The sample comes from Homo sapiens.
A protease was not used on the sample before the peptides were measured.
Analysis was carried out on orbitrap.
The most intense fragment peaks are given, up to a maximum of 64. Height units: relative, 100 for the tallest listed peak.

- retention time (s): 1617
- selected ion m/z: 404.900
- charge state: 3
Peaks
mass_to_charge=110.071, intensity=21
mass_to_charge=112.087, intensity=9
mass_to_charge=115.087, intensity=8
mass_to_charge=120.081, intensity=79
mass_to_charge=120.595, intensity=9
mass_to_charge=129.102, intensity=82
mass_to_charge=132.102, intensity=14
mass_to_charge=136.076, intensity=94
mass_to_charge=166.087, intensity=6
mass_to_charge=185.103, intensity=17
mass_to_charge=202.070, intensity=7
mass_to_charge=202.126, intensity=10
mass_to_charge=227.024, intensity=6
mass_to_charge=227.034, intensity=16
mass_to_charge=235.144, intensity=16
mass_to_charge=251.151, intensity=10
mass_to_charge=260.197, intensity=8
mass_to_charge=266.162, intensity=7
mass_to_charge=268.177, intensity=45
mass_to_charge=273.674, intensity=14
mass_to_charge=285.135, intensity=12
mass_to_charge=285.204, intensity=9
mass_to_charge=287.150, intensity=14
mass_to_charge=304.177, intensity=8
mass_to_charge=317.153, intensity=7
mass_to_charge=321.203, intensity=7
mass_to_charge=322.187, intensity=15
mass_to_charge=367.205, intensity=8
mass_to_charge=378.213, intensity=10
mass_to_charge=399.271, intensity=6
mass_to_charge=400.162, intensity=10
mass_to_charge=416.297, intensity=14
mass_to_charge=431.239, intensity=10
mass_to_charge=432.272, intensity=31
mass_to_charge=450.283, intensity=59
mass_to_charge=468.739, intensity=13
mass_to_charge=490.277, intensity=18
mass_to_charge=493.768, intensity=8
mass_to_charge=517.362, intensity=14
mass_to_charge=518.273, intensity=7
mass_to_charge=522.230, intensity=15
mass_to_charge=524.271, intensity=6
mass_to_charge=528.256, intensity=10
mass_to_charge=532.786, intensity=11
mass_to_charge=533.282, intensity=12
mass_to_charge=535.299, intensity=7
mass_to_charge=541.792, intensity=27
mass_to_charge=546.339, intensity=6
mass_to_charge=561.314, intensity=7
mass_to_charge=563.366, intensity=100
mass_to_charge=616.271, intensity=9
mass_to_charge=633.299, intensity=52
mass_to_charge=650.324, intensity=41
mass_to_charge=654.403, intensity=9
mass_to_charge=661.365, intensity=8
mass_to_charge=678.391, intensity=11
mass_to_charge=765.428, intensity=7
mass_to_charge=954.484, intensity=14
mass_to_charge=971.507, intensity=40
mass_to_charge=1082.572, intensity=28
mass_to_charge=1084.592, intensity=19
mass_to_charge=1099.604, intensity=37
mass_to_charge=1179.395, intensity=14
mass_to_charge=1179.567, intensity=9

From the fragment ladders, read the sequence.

The uncharged mass of the precursor at m/z 404.900 (3+) is 1211.678 Da.

y ions: C-terminus first, starting mass water plus a proton (19.018):
y1 132.102: +113.084 = L/I
y2 260.197: +128.095 = K
y3 416.297: +156.100 = R
y4 563.366: +147.069 = F
y5 678.391: +115.025 = D
y6 765.428: +87.037 = S
y8 1084.592: +319.164 = a gap that may be R + Y (this step gives no order)
Taking the last y ion from MH+ leaves 128.09 = K

b series read N-terminus first; origin at a proton (1.007):
b2 285.204: +284.197 = a gap that may be K + R (this step gives no order)
b4 535.299: +250.095 = a gap that may be C + F, or S + Y (this step gives no order)
b5 650.324: +115.025 = D

From b 285.204, y 1084.592 and the neutral mass: 156.10 = R
From b 285.204, y 765.428 and the neutral mass: 163.06 = Y

The match is KRYSDFRKL (calculated mass 1211.677 Da). Caveat: nothing in these steps tells L from I.

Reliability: firm
Ions assigned:
  112.087 imm. R-NH3
  120.081 imm. F
  132.102 y1
  136.076 imm. Y
  260.197 y2
  268.177 b2-NH3
  273.674 y4-NH3²⁺
  285.204 b2
  304.177 FR internal
  317.153 b5-NH3²⁺
  399.271 y3-NH3
  416.297 y3
  431.239 b3-NH3
  432.272 FRK internal
  468.739 b7-NH3²⁺
  518.273 b4-NH3
  522.230 RYSD internal
  532.786 b8-NH3²⁺
  535.299 b4
  546.339 y4-NH3
  563.366 y4
  633.299 b5-NH3
  650.324 b5
  661.365 y5-NH3
  678.391 y5
  765.428 y6
  1084.592 y8